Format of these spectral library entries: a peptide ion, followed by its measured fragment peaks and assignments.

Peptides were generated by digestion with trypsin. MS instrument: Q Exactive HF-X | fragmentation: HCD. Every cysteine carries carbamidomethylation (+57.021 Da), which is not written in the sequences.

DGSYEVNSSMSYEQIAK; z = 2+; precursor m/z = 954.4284
m/z 1257.594, intensità 100 = y11
m/z 136.078, intensità 67 = immonium Y
m/z 1356.664, intensità 52 = y12
m/z 1143.550, intensità 47 = y10
m/z 552.201, intensità 47 = b5
m/z 260.091, intensità 41 = b3
m/z 1056.517, intensità 39 = y9
m/z 838.441, intensità 37 = y7
m/z 218.153, intensità 37 = y2
m/z 293.117, intensità 35 = YE internal
m/z 173.131, intensità 33
m/z 534.189, intensità 28 = b5-H2O
m/z 405.146, intensità 28 = b4-H2O
m/z 969.483, intensità 24 = y8
m/z 1485.705, intensità 21 = y13
m/z 1031.508, intensità 21
m/z 1081.046, intensità 20
m/z 459.298, intensità 19 = y4
m/z 1116.566, intensità 19
m/z 588.342, intensità 19 = y5
m/z 129.104, intensità 18 = y1-H2O
m/z 242.080, intensità 16 = b3-H2O
m/z 201.126, intensità 16 = y2-NH3
m/z 331.238, intensità 16 = y3
m/z 1240.565, intensità 14 = y11-NH3
m/z 751.412, intensità 14 = y6
m/z 651.270, intensità 14 = b6
m/z 377.151, intensità 13
m/z 316.155, intensità 12
m/z 380.150, intensità 12 = SYE internal
m/z 395.162, intensità 12 = a4
m/z 147.115, intensità 12 = y1
m/z 633.260, intensità 12 = b6-H2O
m/z 1209.107, intensità 12
m/z 423.156, intensità 12 = b4
m/z 392.188, intensità 11 = YEV internal
m/z 524.206, intensità 10 = a5
m/z 223.111, intensità 10 = SY-CO internal
m/z 251.106, intensità 10 = SY internal
m/z 245.080, intensità 9
Probability correct: 0.90